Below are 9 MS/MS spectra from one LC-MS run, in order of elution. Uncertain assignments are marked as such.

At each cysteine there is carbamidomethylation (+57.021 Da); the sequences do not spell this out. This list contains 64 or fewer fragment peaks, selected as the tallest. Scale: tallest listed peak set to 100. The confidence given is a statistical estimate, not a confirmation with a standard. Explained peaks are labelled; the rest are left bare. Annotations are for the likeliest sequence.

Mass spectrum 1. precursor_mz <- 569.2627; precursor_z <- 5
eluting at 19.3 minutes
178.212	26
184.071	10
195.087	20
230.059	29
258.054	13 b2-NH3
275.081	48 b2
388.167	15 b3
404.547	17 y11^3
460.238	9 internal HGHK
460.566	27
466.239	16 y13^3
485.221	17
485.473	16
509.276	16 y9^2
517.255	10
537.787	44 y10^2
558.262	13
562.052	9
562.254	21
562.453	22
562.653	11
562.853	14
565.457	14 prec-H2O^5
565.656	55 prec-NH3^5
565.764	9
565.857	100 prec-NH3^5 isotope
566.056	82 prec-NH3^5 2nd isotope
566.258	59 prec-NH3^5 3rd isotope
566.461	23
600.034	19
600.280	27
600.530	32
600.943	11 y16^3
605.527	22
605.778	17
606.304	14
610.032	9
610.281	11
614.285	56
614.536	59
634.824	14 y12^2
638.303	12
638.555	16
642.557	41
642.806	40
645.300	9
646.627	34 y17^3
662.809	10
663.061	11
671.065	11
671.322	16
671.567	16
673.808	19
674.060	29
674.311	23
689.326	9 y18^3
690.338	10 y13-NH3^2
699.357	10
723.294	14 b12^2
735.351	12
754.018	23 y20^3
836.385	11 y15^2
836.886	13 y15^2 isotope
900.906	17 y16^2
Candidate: CNLGHGHKHECDQGHGHQRGHGLGR with an M+1 precursor - 99%
Stretches of unproven order: C1-N2, G4-H5, G6-H7, C11-D12, H17-R25

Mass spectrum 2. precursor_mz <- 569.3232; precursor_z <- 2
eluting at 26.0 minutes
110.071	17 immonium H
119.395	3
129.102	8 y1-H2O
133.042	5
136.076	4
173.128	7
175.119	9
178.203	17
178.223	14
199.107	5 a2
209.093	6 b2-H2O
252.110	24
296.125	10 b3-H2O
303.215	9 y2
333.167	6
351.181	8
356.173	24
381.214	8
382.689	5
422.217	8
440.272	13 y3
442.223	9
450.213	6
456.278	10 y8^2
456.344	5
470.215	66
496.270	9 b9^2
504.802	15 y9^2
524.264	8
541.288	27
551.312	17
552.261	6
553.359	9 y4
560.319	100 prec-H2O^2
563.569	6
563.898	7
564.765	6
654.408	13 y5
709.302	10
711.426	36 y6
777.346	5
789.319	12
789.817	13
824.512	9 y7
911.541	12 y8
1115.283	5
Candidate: EPSLGTLHRK - 99%
Stretches of unproven order: none

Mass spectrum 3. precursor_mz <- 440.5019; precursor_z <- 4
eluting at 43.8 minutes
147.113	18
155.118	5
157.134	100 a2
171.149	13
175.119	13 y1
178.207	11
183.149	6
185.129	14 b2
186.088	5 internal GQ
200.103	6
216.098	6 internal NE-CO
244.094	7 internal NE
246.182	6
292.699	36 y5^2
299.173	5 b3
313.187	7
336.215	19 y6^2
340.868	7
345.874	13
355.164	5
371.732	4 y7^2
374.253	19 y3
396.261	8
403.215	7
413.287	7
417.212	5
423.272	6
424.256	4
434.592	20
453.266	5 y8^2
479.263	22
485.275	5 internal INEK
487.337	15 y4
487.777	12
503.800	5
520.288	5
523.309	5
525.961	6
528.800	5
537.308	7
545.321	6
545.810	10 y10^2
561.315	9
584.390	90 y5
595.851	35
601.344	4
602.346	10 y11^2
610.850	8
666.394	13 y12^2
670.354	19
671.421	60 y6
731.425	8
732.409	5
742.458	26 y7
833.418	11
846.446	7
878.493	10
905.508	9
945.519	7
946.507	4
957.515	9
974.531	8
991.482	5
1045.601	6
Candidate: AINEKLGQYASPLAKR - 75%; or another sequence or form - 25%

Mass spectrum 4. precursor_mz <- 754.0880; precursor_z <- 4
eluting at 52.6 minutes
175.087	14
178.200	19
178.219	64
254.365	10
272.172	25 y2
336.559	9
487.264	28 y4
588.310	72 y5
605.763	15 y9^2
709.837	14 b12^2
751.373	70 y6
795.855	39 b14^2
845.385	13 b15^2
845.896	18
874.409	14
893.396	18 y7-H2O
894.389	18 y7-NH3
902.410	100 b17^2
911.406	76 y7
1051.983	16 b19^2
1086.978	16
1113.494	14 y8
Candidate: AGLEKNYCRNPDGDVGGPW(+15.99)CYTTNPR - 35%; or another sequence or form - 65%

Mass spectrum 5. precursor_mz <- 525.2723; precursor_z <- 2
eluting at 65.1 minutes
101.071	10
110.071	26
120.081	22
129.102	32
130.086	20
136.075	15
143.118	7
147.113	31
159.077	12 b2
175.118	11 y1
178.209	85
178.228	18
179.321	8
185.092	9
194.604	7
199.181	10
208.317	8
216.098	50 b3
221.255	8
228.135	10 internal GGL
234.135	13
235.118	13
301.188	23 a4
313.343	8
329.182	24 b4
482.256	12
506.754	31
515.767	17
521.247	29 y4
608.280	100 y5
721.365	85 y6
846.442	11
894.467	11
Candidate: TGGLLSGW(+31.99)AR - 85%; or another sequence or form - 15%
Stretches of unproven order: T1-G2, G7-A9

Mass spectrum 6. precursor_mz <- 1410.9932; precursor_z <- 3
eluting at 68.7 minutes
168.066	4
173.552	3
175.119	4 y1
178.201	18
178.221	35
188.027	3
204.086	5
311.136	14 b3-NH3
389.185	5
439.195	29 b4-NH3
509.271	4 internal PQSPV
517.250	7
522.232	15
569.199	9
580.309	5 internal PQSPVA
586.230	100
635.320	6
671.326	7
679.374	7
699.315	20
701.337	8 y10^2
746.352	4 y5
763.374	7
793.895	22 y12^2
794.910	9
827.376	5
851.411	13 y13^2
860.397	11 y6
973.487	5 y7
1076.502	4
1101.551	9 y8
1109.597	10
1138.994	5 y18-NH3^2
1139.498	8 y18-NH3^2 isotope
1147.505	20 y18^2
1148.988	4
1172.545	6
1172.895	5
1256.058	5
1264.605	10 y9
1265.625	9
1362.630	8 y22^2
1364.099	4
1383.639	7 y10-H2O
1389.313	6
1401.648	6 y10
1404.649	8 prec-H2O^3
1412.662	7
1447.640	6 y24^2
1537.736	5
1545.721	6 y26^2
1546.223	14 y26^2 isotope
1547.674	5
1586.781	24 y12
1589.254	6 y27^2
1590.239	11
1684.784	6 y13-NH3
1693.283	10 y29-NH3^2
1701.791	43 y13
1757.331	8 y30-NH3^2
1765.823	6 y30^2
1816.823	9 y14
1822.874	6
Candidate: QAQQMIQPQSPVAVSQSKPGCYDN(+0.98)GKHYQINQQWER with an M+1 precursor - 90%
Stretches of unproven order: Q1-I6, Q7-Q9, P11-V12, A13-V14, S15-K18, P19-Y22, G25-K26, Q32-E35

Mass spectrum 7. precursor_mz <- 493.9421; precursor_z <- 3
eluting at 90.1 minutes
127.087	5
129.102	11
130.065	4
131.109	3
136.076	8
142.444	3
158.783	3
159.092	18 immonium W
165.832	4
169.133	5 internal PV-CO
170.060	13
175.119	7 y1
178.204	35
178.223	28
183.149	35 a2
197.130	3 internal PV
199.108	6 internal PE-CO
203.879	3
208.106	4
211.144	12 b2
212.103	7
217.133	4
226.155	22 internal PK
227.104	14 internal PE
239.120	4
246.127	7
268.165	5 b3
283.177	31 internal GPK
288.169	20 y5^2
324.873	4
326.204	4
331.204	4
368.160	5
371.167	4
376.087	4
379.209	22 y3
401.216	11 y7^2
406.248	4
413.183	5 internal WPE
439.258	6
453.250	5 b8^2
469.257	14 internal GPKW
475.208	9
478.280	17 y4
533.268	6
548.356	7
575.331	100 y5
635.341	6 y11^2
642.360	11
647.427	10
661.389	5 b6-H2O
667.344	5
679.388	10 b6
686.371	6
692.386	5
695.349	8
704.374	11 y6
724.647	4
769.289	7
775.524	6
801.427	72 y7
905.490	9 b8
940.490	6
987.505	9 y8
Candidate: PLGPKWPEPVFGR - 99%
Stretches of unproven order: P1-L2, P4-K5, F11-G12

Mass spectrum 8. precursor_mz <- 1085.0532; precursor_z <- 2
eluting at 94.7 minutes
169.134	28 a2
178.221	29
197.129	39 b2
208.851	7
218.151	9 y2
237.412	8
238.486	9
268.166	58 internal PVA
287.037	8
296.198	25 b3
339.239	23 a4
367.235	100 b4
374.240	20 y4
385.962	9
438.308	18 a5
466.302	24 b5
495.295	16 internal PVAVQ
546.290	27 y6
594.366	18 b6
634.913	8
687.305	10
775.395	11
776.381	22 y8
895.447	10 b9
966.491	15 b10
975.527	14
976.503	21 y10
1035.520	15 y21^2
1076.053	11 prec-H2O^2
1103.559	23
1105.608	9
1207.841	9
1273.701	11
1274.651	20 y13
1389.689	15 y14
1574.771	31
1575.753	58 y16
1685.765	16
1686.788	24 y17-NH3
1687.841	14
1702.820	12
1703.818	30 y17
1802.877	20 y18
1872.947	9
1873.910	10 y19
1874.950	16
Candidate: VPVAVQGEDAVQSLTQ(+0.98)GDGVAK - 70%; or VPVAVQGEDAVQ(+0.98)SLTQGDGVAK - 20%

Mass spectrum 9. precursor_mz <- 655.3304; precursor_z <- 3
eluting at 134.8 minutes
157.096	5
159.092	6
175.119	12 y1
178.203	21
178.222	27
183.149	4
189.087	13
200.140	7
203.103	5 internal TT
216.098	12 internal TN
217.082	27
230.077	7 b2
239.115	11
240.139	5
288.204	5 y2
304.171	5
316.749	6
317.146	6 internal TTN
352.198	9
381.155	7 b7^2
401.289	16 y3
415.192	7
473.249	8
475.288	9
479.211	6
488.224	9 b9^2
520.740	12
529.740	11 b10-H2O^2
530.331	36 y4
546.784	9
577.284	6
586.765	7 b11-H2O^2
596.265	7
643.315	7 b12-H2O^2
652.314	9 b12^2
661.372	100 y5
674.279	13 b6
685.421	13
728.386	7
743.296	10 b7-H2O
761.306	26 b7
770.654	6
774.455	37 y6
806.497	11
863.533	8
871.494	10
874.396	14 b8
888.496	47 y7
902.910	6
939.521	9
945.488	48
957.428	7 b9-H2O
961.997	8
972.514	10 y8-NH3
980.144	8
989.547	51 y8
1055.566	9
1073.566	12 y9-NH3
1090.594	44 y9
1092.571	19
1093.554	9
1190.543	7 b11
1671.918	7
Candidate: NN(+0.98)KDSNSLTTNIMEILR - 55%; or N(+0.98)NKDSNSLTTNIMEILR - 40%

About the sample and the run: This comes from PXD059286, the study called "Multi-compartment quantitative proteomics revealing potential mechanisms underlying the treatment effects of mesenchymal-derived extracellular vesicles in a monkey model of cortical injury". Organism: Macaca mulatta. Sample details: material: depleted plasma; health: cortical injury of primary motor cortex; time: 14 days after injury (before second infusion). Proteolysis: trypsin. Note that the data were acquired on Orbitrap Fusion Lumos with HCD fragmentation.